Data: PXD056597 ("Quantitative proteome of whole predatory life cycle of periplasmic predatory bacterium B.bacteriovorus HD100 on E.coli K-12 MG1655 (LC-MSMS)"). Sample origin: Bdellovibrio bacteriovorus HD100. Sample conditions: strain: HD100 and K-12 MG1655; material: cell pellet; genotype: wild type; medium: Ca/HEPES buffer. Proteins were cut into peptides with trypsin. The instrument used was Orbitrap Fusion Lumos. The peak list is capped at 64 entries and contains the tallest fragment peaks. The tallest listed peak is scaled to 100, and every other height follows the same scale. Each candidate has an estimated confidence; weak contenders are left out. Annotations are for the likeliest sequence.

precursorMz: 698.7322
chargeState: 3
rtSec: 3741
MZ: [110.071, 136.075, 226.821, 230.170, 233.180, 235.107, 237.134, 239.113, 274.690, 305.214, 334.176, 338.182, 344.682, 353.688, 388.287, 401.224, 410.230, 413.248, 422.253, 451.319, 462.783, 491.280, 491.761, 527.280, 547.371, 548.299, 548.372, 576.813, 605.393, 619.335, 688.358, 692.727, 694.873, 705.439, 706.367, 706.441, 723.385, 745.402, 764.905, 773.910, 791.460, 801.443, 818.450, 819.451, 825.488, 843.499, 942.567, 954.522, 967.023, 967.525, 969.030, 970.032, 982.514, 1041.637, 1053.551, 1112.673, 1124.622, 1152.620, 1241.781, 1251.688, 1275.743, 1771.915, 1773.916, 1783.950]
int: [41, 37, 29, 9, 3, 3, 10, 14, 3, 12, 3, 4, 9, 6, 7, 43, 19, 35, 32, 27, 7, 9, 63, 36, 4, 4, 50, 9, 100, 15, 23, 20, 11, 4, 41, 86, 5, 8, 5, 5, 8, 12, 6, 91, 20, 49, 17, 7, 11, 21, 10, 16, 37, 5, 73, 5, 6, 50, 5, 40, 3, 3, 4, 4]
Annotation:
451.319: y1
548.372: y2
274.690: y2++
605.393: y3
706.441: y4
843.499: y5
422.253: y5++
942.567: y6
1041.637: y7
1112.673: y8
1275.743: y9
491.280: b2
548.299: b3
619.335: b4
706.367: b5
819.451: b6
982.514: b7
1053.551: b8
1152.620: b9
1251.688: b10
694.873: b11++
745.402: b12++
773.910: b13++
825.488: y5-H2O
413.248: y5-H2O++
462.783: y6-H2O++
688.358: b5-H2O
801.443: b6-H2O
764.905: b13-H2O++
791.460: a6
954.522: a7
1124.622: a9
692.727: parent-H2O+++
235.107: int. YA
237.134: int. VH
239.113: int. HT
334.176: int. YAV
338.182: int. VHT
110.071: immonium H
136.075: immonium Y
305.214: cleaved tag
Likeliest peptide: (+304.21)-GEGASLYAVVHTGPK(+304.21)
Certainty: 99%
Modifications: a TMTpro tag on the N-terminus and a TMTpro tag on K15; Backbone bonds with an ion: 13 of 14; From protein: Porin domain-containing protein (Bd1015, Q6MP51); Residues: 271-285; Taxon: Bdellovibrio bacteriovorus; Order taken from the database: G1-E2